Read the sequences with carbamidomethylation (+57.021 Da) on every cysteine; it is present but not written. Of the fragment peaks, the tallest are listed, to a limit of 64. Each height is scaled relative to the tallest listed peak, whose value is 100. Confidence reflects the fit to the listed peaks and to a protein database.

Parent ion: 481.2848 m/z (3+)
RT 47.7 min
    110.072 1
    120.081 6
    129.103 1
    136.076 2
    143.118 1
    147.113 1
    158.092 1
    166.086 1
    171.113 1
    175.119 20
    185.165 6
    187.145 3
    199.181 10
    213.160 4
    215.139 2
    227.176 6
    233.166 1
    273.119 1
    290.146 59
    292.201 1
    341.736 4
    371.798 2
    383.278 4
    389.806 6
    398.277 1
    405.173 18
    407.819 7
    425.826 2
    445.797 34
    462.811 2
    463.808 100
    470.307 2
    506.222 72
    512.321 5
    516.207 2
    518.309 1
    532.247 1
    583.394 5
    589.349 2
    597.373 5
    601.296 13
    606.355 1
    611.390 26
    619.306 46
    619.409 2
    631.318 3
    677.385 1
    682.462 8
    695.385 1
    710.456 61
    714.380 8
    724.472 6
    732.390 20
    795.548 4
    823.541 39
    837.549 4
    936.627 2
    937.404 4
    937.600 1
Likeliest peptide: LLREVVLLTDDR
Posterior probability: 0.99
Modified residues: none | Elemental formula: C63H112N18O20 | Calculated monoisotopic mass: 1440.8300 Da | Bond coverage: 10 of 11 | Observed mass: 1440.833 Da | Order not fixed by the main ion series: none
Fragment annotation: y1-NH3 158.092, y1 175.119, VL-CO internal 185.165, LT-CO internal 187.145, a2 199.181, VL internal 213.160, LT internal 215.139, b2 227.176, y2-NH3 273.119, y2 290.146, b3 383.278, y3 405.173, y4 506.222, b4 512.321, a5 583.394, y5-H2O 601.296, b5 611.390, y5 619.306, a6 682.462, b6 710.456, y6-H2O 714.380, y6 732.390, a7 795.548, b7 823.541, b8 936.627

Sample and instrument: The sample originates from Homo sapiens. Digestion was done with trypsin. The peptide ions were fragmented by HCD.